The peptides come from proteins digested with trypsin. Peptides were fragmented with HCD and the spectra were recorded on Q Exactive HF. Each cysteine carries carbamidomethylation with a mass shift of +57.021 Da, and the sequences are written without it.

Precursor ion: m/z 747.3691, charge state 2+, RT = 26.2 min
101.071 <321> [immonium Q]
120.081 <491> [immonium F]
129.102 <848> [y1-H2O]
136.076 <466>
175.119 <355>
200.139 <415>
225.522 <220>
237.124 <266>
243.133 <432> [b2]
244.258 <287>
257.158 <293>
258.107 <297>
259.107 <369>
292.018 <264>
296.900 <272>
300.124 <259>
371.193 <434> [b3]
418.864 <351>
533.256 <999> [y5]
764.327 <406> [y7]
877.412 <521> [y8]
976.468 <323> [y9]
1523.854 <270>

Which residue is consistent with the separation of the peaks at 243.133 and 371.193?
Observed difference: 128.060. Matching residue: glutamine (Q). Residue mass: 128.059.

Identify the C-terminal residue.
Residue: lysine (K).

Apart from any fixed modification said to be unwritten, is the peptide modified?
No, none to report.

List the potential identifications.
1) IEQFVICAPSDSK [secure]

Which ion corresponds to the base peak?
The peak at m/z 533.256 comes from y5, that is, the last 5 residues (PSDSK), charge 1+.